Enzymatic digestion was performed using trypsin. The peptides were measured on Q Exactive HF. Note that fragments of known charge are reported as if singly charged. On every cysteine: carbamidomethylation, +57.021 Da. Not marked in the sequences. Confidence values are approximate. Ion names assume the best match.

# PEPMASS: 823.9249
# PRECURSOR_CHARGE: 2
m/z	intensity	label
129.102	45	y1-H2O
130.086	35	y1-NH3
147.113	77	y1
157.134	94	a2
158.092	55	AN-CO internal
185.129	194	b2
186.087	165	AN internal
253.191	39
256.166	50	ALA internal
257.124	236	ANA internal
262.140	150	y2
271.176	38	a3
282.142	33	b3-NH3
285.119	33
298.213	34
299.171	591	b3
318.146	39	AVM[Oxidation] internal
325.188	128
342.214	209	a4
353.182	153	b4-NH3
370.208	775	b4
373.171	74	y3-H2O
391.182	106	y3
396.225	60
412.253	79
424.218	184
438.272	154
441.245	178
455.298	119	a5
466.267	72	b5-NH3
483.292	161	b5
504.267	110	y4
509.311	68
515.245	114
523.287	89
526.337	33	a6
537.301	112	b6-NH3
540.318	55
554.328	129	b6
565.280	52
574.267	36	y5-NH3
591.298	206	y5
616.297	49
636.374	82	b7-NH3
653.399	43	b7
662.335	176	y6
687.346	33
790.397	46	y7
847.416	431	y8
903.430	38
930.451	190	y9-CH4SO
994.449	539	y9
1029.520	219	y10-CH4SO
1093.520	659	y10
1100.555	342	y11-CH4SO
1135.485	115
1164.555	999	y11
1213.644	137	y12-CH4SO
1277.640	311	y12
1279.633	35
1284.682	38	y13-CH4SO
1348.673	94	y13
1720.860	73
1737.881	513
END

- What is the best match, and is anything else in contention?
  IANALAVM[Oxidation]GQASLEDK (prob. 99%)

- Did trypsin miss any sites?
  Missed sites: 0.

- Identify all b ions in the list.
  b2, b3, b4, b5, b6 and b7.

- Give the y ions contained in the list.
  y1, y2, y3, y4, y5, y6, y7, y8, y9, y10, y11, y12 and y13.